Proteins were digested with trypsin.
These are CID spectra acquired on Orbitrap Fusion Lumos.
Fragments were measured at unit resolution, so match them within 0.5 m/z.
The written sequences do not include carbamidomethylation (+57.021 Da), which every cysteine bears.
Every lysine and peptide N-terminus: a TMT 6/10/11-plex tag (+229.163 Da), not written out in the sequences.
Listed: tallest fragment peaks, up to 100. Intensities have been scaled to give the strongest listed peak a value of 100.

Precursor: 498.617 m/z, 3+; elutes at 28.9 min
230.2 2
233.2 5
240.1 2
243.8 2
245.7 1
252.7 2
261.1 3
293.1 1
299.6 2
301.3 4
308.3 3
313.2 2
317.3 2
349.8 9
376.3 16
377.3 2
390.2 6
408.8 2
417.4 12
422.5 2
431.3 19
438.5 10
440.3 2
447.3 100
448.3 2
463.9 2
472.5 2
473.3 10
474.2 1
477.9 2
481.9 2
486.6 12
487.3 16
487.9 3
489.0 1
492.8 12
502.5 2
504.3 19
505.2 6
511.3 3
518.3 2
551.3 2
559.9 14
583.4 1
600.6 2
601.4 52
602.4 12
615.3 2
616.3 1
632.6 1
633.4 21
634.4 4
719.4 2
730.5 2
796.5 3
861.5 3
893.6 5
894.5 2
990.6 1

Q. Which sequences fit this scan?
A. QQFDQEIK (85%)

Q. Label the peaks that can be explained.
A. 376.3 (y1 +K), 861.5 (y5), 431.3 (y5(2+)), 633.4 (b3 +QQF), 601.4 (y3-NH3), 422.5 (y5-H2O(2+)), 615.3 (b3-H2O), 559.9 (b7(2+) or y7-H2O(2+)), 492.8 (parent-H2O(3+)), 377.3 (y1 M+1), 602.4 (y3-NH3 M+1), 616.3 (b3-H2O M+1), 634.4 (b3 M+1)

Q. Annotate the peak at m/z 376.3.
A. At m/z 376.3 the ion is y1, which denotes the last residue (K), charge 1+.

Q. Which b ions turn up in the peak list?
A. b3.